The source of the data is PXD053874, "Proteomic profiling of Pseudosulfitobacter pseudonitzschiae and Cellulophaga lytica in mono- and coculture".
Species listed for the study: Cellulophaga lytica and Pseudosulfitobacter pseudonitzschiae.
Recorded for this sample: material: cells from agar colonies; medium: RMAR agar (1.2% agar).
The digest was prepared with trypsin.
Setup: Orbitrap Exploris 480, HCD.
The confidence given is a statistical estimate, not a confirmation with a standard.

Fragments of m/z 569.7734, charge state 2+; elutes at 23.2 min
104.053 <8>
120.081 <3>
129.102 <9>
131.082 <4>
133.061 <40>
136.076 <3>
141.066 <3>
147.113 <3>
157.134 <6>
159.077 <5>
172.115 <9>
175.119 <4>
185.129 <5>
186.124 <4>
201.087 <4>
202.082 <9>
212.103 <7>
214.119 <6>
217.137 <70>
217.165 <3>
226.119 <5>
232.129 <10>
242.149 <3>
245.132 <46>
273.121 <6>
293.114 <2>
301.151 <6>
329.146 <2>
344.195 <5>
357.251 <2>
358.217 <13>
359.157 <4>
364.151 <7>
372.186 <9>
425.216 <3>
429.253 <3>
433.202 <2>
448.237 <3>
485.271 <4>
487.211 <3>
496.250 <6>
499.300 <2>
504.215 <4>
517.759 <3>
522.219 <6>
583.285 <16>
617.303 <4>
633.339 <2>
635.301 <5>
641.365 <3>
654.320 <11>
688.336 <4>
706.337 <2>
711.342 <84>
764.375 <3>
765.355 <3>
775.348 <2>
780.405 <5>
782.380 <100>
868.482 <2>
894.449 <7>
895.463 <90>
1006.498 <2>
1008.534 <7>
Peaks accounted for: y1 +N (133.06) | y2 +V (232.13) | y4 +SN (433.20) | b2 +GT (159.08) | b4 +AE (359.16) | b5 +Y (522.22) | b6 +L (635.30) | b7 +A (706.34) | b10 +SNV (1006.50) | y2-H2O (214.12) | y3-NH3 (329.15) | y5-NH3 (487.21) | b2-H2O (141.07) | b3-H2O (212.10) | b5-H2O (504.22) | b6-H2O (617.30) | b7-H2O (688.34) | b8-H2O (775.35) | a2 (131.08) | imm Y (136.08)
Assignment: GTAEYLASNVN
Assignment confidence: very high
PTMs: none; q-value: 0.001; From protein: Thioredoxin peroxidase (Celly_3027, F0RCW2); Location: 204-214; Neutral mass: 1137.532 Da; Order not shown by the fragments: G1-T2, A3-E4, S8-N9
Probable second peptide in the scan: MIIAGASAYSR, 2+, precursor 570.30. Ions: y1 (175.12) | b2 (245.13) | b3 (358.22) | y3 (425.22) | b4 (429.25) | y4 (496.25) | y5 (583.29) | y6 (654.32) | y7 (711.34) | y8 (782.38) | y9 (895.46)